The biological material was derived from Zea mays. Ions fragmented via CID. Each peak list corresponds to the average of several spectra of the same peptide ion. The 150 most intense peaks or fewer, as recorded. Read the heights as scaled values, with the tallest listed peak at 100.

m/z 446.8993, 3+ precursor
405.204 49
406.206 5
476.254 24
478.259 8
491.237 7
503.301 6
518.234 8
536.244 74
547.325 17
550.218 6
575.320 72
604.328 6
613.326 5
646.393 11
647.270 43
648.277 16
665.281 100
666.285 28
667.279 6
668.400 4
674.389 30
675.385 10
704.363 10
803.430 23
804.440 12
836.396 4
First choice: VPHGIAVEMTER, probability 0.90
PTMs: none | Elemental formula: C57H95N17O18S | Calculated monoisotopic mass: 1337.6762 Da | Intensity explained: 90% | Order taken from the database: V1-A6, T10-R12
Peak labels: 665.281 [y5], 536.244 [y4], 575.320 [b6], 405.204 [y3], 647.270 [y5-H2O], 674.389 [b7], 666.285 [y5 M+1], 476.254 [internal PHGIA], 803.430 [b8], 547.325 [a6], 648.277 [y5-H2O M+1], 804.440 [b8 M+1], 646.393 [a7], 675.385 [b7 M+1], 518.234 [y4-H2O], 667.279 [y5 M+2], 406.206 [y3 M+1]